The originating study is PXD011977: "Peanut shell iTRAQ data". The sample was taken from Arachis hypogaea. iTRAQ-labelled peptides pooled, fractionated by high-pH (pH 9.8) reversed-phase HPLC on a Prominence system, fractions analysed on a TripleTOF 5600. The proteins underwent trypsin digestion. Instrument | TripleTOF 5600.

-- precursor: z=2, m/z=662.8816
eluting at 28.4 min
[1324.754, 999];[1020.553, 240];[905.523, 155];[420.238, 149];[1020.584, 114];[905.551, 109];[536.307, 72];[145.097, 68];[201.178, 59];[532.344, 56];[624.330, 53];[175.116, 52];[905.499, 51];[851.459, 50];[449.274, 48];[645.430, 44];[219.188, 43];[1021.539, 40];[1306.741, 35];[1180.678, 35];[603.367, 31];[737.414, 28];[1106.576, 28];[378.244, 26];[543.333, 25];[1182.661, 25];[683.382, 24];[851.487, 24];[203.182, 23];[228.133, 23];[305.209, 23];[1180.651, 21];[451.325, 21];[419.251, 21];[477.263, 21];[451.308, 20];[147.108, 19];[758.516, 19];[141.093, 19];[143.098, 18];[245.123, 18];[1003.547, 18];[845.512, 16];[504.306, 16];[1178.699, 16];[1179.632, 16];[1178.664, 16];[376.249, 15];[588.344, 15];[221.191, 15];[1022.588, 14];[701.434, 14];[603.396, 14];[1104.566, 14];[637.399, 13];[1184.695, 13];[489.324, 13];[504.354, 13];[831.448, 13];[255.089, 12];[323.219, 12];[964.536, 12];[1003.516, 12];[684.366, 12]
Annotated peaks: 175.116 y1 +R; 588.344 y5; 701.434 y6 +L; 624.330 b3 +[iTRAQ8plex]-MTS; 737.414 b4 +L; 851.459 b5 +N; 964.536 b6 +L; 245.123 y2-17; 1324.754 p; 305.209 intact tag
Peptide call: [iTRAQ8plex]-MTSLNLVSR
Match confidence: good, 90%
Close rivals: none
PTMs: an iTRAQ 8-plex tag on the N-terminus | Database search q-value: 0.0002 | Precursor neutral mass: 1323.749 Da | Residues whose order the peaks leave open: M1-S3, V7-S8